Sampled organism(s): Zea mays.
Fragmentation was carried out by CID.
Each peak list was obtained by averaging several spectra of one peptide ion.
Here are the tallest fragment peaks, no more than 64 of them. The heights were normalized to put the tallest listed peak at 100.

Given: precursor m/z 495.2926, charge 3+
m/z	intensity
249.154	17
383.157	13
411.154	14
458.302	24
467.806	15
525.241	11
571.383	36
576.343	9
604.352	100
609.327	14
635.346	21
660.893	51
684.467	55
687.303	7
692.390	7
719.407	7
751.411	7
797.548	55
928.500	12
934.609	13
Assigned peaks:
- a2, 249.154
- internal-GSEH, 411.154
- y4, 458.302
- y8^2+, 467.806
- y5, 571.383
- y11^2+, 604.352
- y12^2+, 660.893
- y6, 684.467
- b6, 687.303
- y7, 797.548
- y8, 934.609
Best hit: YIGSEHLLLGLLR (prob. 99%)
Monoisotopic mass: 1482.8558 Da; Share of listed intensity explained: 79%; Bond coverage: 7 of 12